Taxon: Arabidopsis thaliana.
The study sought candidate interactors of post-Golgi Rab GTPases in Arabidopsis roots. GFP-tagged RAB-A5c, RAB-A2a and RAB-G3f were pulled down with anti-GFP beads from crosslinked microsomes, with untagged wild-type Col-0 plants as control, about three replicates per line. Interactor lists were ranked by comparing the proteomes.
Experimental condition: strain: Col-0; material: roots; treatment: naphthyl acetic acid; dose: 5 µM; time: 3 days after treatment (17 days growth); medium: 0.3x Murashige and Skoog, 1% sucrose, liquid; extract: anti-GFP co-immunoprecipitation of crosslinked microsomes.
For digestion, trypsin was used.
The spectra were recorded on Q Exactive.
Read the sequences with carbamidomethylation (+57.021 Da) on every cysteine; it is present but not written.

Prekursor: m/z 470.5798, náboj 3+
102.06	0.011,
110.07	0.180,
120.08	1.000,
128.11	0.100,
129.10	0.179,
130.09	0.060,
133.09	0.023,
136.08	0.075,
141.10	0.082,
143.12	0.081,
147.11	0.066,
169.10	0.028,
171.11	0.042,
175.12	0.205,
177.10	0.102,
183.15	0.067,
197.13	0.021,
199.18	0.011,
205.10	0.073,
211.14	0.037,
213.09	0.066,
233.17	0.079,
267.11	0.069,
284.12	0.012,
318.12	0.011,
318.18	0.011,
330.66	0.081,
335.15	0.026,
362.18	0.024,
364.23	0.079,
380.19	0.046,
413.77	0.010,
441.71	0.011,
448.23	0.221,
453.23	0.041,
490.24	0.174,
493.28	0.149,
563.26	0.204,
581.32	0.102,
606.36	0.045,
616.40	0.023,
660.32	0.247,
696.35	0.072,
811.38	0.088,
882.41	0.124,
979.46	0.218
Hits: {"LGFLPADDKMFR": "secure, 99%"}
Theoretical neutral mass: 1408.7173 Da
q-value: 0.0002
Order not fixed by the main ion series: L1-G2, M10-F11
Explained peaks: 120.08 [imm. F], 979.46 [y8], 175.12 [y1], 490.24 [y8^2], 882.41 [y7], 581.32 [y4], 177.10 [int. GF-28], 811.38 [y6], 141.10 [int. PA-28], 143.12 [a2], 205.10 [int. GF], 696.35 [y5], 183.15 [int. LP-28], 171.11 [b2], 453.23 [y3], 211.14 [int. LP], 169.10 [int. PA], 284.12 [int. PAD], 318.18 [b3], 441.71 [y7^2]